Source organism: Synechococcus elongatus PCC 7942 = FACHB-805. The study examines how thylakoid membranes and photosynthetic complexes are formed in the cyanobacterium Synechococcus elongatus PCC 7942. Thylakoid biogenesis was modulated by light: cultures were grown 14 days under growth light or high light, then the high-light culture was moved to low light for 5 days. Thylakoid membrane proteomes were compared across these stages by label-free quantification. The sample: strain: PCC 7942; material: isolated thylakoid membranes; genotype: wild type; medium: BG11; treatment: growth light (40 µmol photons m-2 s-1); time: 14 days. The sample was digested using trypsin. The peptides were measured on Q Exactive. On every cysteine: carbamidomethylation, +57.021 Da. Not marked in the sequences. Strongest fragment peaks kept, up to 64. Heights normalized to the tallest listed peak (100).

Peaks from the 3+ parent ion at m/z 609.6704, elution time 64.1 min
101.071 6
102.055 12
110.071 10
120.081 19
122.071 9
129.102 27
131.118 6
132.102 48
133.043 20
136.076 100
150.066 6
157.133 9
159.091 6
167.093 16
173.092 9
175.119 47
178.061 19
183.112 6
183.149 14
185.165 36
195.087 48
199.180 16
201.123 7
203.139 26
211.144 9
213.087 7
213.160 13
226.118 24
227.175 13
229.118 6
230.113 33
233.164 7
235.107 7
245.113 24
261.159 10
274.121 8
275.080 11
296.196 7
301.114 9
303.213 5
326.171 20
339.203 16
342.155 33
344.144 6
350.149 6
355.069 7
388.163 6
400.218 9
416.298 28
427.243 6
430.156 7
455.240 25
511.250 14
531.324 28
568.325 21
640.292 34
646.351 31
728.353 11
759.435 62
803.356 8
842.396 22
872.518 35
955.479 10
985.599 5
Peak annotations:
- 175.119: y1 +R
- 303.213: y2 +K
- 416.298: y3 +L
- 531.324: y4 +D
- 646.351: y5 +D
- 759.435: y6 +L
- 872.518: y7 +L
- 985.599: y8 +L
- 195.087: b2 +GH
- 342.155: b3 +F
- 455.240: b4 +L
- 568.325: b5 +L
- 728.353: b6 +C
- 842.396: b7 +N
- 955.479: b8 +L
- 167.093: a2
- 427.243: a4
- 344.144: internal LDD
- 388.163: internal LCN
- 110.071: immonium H
- 120.081: immonium F
- 133.043: immonium C(cam)
Possible sequences:
  GHFLLCNLLLDDLKR - 99%
Modifications: only the fixed ones
Chemical formula: C82H135N23O22S
Error: +1.1 ppm
Intensity explained: 43%
Cleavages seen: 13 of 14
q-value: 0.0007
Precursor neutral mass: 1825.989 Da
Cleavage: one end was not made by the enzyme
Order not fixed by the main ion series: G1-H2